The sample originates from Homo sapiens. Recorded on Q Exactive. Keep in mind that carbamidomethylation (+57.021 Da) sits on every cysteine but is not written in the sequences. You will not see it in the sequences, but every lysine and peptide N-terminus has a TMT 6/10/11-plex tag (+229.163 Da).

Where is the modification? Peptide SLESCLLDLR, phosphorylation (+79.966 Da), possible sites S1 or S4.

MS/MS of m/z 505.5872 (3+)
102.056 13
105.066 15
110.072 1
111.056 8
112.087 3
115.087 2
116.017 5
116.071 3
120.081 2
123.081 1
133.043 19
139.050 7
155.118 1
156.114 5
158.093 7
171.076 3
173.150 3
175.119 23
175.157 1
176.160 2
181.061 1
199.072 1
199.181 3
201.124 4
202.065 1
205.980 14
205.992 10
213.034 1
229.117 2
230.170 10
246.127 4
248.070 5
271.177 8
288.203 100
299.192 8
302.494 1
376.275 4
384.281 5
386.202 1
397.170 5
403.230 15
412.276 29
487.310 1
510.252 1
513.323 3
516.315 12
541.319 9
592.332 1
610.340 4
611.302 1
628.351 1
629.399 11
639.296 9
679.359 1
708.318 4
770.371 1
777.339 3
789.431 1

The modification lies on S1, hence S(ph)LESCLLDLR. A modification at S1 accounts for b1 at 397.170, b2 at 510.252 and b3 at 639.296, whereas one at S4 does not.

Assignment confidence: 99%
Fragment assignments:
102.06 → imm E
112.09 → imm R-NH3
133.04 → imm C(cam)
158.09 → y1-NH3
175.12 → y1
201.12 → int(LD-CO)
229.12 → int(LD)
230.17 → whole tag
248.07 → int(SC)
271.18 → y2-NH3
288.20 → y2
386.20 → y3-NH3
397.17 → b1
403.23 → y3
412.28 → b2-H3PO4
510.25 → b2
516.32 → y4
541.32 → b3-H3PO4
611.30 → a3
628.35 → b4-H3PO4
629.40 → y5
639.30 → b3
708.32 → b4-H2O
789.43 → y6